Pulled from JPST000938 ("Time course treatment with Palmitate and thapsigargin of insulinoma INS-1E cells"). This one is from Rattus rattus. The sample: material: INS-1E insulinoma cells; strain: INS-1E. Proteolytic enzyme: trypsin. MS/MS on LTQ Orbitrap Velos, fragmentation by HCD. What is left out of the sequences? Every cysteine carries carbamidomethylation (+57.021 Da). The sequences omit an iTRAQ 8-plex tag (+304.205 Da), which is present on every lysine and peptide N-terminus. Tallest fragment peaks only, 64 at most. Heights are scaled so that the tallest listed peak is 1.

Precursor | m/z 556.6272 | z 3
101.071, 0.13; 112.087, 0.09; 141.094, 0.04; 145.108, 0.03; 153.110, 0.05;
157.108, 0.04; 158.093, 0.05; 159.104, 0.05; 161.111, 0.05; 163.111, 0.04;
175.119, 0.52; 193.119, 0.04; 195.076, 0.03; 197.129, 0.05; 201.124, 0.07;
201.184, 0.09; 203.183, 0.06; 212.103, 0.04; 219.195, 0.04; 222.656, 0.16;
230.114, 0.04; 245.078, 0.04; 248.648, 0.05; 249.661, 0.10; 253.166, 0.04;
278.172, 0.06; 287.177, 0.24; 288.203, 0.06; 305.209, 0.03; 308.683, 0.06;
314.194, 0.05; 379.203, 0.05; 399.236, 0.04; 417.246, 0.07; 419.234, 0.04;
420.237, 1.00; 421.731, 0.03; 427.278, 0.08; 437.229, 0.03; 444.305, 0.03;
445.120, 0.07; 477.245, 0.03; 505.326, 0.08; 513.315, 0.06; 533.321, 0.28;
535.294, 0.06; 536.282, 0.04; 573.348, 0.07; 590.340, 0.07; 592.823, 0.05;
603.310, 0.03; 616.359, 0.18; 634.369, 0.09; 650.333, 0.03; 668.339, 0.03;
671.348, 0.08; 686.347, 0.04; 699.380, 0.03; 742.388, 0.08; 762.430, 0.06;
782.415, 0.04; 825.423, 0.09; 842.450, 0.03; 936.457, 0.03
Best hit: DLTQM[Oxidation]ADELRR, probability 99%
Calculated monoisotopic mass: 1666.8615 Da
Intensity explained: 67%
Cleavages seen: 7 of 10
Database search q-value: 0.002
Residues whose order the peaks leave open: M5-D7, L9-R10
Fragment assignments: 175.119 -> y1; 444.305 -> y3; 222.656 -> y3^2+; 573.348 -> y4; 287.177 -> y4^2+; 420.237 -> b1; 533.321 -> b2; 634.369 -> b3; 762.430 -> b4; 157.108 -> y1-H2O; 158.093 -> y1-NH3; 314.194 -> y2-NH3; 427.278 -> y3-NH3; 278.172 -> y4-H2O^2+; 671.348 -> y5-NH3; 742.388 -> y6-NH3; 842.450 -> y7-CH4SO; 616.359 -> b3-H2O; 505.326 -> a2; 535.294 -> precursor-CH4SO^3+; 212.103 -> internal-TQ-H2O; 230.114 -> internal-TQ; 245.078 -> internal-DE; 399.236 -> internal-ELR; 101.071 -> immonium Q; 112.087 -> immonium R-NH3; 305.209 -> tag ion